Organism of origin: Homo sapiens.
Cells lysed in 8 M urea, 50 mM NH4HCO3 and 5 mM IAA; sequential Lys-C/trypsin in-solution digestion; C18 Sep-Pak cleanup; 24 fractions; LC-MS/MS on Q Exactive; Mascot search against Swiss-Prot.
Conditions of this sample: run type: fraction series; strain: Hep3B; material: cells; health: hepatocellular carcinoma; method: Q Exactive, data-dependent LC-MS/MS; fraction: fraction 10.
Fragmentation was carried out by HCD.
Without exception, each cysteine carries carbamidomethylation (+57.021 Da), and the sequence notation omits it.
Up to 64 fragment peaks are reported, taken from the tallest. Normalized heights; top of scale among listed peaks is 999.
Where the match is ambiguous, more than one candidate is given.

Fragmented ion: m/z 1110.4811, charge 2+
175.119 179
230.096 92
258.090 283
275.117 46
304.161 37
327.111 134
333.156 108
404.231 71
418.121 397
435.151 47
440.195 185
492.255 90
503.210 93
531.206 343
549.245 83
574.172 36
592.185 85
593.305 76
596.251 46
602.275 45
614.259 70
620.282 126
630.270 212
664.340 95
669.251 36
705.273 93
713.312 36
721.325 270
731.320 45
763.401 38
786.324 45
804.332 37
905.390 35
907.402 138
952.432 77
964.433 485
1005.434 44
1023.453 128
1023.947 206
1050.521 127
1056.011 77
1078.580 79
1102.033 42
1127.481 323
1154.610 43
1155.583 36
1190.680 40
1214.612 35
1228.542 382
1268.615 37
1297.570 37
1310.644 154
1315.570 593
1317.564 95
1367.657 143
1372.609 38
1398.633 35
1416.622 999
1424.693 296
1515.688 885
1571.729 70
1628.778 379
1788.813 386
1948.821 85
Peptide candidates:
* SSPCCIVTSTYGWTANMER | very high, 99%
Calculated monoisotopic mass: 2218.9446 Da
Mass error: +1.4 ppm
Cleavages seen: 16 of 18
From protein: Heat shock protein HSP 90-beta (HSP90AB1, P08238)
Residues: 586-604
Protein's organism: Homo sapiens
Neutral mass: 2218.948 Da
Residues whose order the peaks leave open: N16-M17
Fragment ions: 175.12 = y1 +R, 304.16 = y2 +E, 549.25 = y4 +NM, 620.28 = y5 +A, 721.33 = y6 +T, 907.40 = y7 +W, 964.43 = y8 +G, 1127.48 = y9 +Y, 1228.54 = y10 +T, 1315.57 = y11 +S, 1416.62 = y12 +T, 1515.69 = y13 +V, 1628.78 = y14 +I, 1788.81 = y15 +C, 1948.82 = y16 +C, 1023.45 = y17++ +P, 592.19 = b5, 705.27 = b6 +I, 804.33 = b7 +V, 905.39 = b8 +T, 602.28 = y5-H2O, 1297.57 = y11-H2O, 1398.63 = y12-H2O, 574.17 = b5-H2O, 786.32 = b7-H2O, 230.10 = int. PC-CO, 258.09 = int. PC, 418.12 = int. PCC, 531.21 = int. PCCI, 630.27 = int. PCCIV, 731.32 = int. PCCIVT, 1023.95 = y17++ isotope